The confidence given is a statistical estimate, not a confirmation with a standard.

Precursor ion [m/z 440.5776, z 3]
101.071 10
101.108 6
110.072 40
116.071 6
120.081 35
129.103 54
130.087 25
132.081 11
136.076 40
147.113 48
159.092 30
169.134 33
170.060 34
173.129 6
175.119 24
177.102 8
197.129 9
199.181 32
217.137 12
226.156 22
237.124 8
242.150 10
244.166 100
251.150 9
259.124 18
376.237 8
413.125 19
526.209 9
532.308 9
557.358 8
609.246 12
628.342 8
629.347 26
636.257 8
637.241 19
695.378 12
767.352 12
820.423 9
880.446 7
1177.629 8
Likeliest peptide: IIQLHC(cam)DPVPK (90%)
Calculated monoisotopic mass: 1318.7067 Da
Error: +3.2 ppm
Explained intensity: 46%
Cleavages seen: 3 of 10
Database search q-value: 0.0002
Source protein: HEAT repeat domain-containing protein (HMPREF9195_00578, A0AA87NP07)
Position in protein: 104-114
Neutral mass: 1318.711 Da
Order taken from the database: I1-D7, P8-V9
Peak annotations:
imm. Q	101.07
imm. K	101.11
imm. H	110.07
y1-H2O+	129.10
y1-NH3+	130.09
y1+	147.11
a2+	199.18
y2-H2O+	226.16
y2+	244.17
HC(cam)D internal	413.13
LHC(cam)D internal	526.21
b7+	880.45

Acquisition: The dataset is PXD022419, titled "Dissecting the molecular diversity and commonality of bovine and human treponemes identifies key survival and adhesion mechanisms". Recorded for this sample: material: cell pellet. The digest was prepared with trypsin. The measurements were made on Q Exactive.